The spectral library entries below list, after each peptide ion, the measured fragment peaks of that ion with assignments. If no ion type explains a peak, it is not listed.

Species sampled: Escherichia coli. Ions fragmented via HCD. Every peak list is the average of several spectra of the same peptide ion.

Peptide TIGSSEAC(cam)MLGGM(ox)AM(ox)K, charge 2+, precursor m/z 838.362
'129.102': 5 y1-H2O+
'147.112': 7 y1+
'187.144': 100 a2+
'215.139': 26 b2+
'244.166': 5 a3+
'272.160': 9 b3+
'288.119': 6 int. SEA
'365.183': 7 y3+
'505.243': 7 y5-CH4SO+
'557.257': 4 b6-H2O+
'562.266': 24 y6-CH4SO+
'569.242': 9 y5+
'626.263': 27 y6+
'628.288': 5 b7-H2O+
'675.355': 12 y7-CH4SO+
'739.350': 12 y7+
'806.394': 13 y8-CH4SO+
'807.388': 6 y8-CH4SO+ isotope
'870.385': 14 y8+
'966.424': 19 y9-CH4SO+
'1030.424': 18 y9+
'1037.460': 17 y10-CH4SO+
'1101.455': 14 y10+
'1166.487': 7 y11-CH4SO+
'1253.536': 9 y12-CH4SO+
'1317.521': 5 y12+
'1397.579': 14 y14-CH4SO+
'1461.581': 8 y14+
Reliability: 0.99

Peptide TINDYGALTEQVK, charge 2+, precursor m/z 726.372
'101.072': 8 Imm-Q
'129.103': 8 y1-H2O+
'136.076': 9 Imm-Y
'147.113': 8 y1+
'187.144': 100 a2+
'197.129': 10 b2-H2O+
'215.139': 26 b2+
'230.077': 11 int. ND
'329.182': 5 b3+
'374.240': 5 y3+
'393.140': 5 int. NDY
'444.208': 6 b4+
'503.283': 6 y4+
'604.331': 14 y5+
'717.417': 13 y6+
'788.452': 7 y7+
'845.474': 34 y8+
'1008.537': 18 y9+
'1123.563': 10 y10+
'1237.606': 26 y11+
Reliability: 0.99

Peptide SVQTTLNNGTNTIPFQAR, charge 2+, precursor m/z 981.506
'159.113': 8 a2+
'175.119': 6 y1+
'187.107': 6 b2+
'212.103': 4 int. QT-H2O
'230.113': 5 int. QT
'246.156': 6 y2+
'315.166': 7 b3+
'374.214': 4 y3+
'398.203': 3 b4-H2O+
'416.213': 3 b4+
'499.250': 7 b5-H2O+
'612.335': 4 b6-H2O+
'618.335': 100 y5+
'731.419': 6 y6+
'832.466': 4 y7+
'946.510': 6 y8+
'1047.556': 3 y9+
'1104.578': 11 y10+
'1218.622': 9 y11+
'1315.638': 3 y12-NH3+
'1332.664': 18 y12+
'1445.748': 8 y13+
'1546.795': 5 y14+
'1647.843': 5 y15+
Reliability: 0.99